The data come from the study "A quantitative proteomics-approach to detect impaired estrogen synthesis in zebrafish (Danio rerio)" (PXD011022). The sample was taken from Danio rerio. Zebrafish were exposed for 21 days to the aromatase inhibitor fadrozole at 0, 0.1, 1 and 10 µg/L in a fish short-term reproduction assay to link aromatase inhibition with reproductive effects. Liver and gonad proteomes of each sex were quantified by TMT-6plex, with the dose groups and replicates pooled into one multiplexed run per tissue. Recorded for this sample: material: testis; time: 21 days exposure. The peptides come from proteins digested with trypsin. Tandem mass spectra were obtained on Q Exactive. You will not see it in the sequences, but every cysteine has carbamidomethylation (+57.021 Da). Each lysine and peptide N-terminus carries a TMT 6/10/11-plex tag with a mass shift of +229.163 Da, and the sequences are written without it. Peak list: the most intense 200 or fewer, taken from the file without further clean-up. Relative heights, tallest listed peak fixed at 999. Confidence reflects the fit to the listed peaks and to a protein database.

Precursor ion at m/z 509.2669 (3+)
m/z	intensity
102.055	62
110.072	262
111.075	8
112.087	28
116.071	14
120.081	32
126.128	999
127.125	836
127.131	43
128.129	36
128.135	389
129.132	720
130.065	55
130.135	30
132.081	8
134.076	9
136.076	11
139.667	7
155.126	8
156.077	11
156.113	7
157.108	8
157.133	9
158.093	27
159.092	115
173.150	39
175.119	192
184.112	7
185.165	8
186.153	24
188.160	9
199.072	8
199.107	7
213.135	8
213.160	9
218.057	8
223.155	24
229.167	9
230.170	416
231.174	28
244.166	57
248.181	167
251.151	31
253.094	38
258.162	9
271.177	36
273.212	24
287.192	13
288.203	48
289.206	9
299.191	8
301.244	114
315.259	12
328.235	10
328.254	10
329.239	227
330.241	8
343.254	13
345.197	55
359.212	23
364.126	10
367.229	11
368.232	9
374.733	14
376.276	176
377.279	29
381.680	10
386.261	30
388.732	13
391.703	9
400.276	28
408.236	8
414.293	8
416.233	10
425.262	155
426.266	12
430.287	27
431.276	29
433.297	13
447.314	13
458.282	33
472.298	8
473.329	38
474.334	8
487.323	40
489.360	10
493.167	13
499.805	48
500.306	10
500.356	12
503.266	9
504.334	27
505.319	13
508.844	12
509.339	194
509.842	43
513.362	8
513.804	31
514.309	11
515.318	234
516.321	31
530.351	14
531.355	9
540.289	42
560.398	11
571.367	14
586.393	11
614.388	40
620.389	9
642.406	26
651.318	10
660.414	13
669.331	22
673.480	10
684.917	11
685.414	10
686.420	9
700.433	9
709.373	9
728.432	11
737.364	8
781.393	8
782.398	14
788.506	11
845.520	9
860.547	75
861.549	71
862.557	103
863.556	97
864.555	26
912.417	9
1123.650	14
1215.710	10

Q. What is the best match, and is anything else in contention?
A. {"VWVNEEDHLR": "99%"}

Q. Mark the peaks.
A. 102.055 imm. E | 110.072 imm. H | 111.075 imm. H+i | 112.087 imm. R-17 | 126.128 reporter ion | 127.125 reporter ion | 127.131 reporter ion | 128.129 reporter ion | 128.135 reporter ion | 129.132 reporter ion | 130.135 reporter ion | 157.108 y1-18 | 158.093 y1-17 | 159.092 imm. W | 175.119 y1 | 213.135 y3(2+) | 223.155 int(HL-28) | 230.170 tag ion | 231.174 tag ion+i | 251.151 int(HL) | 253.094 int(DH) | 271.177 y2-17 | 288.203 y2 | 289.206 y2+i | 301.244 a1 | 329.239 b1 | 330.241 b1+i | 408.236 y3-17 | 425.262 y3 | 426.266 y3+i | 487.323 a2 | 503.266 precursor-18(3+) | 515.318 b2 | 516.321 b2+i | 540.289 y4 | 586.393 a3 | 614.388 b3 | 651.318 y5-18 | 669.331 y5 | 700.433 a4 | 728.432 b4 | 912.417 y7